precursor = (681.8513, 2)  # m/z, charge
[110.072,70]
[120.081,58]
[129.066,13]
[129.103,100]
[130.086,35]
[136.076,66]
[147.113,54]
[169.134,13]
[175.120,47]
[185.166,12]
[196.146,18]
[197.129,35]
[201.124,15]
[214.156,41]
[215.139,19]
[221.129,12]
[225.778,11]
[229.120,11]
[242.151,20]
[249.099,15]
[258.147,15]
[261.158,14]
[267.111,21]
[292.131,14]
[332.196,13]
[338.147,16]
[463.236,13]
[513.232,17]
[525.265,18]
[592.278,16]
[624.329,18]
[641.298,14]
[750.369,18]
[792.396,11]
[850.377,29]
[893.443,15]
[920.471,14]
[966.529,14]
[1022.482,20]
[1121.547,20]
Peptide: QLVETTVEMANK (confident, 99%)
Calculated mass: 1361.6861 Da | Cleavages seen: 9 of 11 | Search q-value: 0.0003 | Observed mass: 1361.688 Da | Order not fixed by the main ion series: Q1-L2, T6-V7
Assignments: y1 (147.113); y2 (261.158); y3 (332.196); y4 (463.236); y5 (592.278); y7 (792.396); y8 (893.443); y9 (1022.482); y10 (1121.547); b2 (242.151); y1-18 (129.103); y1-17 (130.086); a2 (214.156)

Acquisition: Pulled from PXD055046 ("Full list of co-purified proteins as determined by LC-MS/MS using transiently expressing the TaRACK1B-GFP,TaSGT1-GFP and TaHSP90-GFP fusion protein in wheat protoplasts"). Derived from Triticum aestivum. Conditions of this sample: material: protoplasts; genotype: transient expression of TaSGT1-GFP; treatment: bait TaSGT1-GFP; time: 16 h after transfection; extract: immunoprecipitation eluate. The digestion used trypsin. The peptide ions were fragmented by HCD.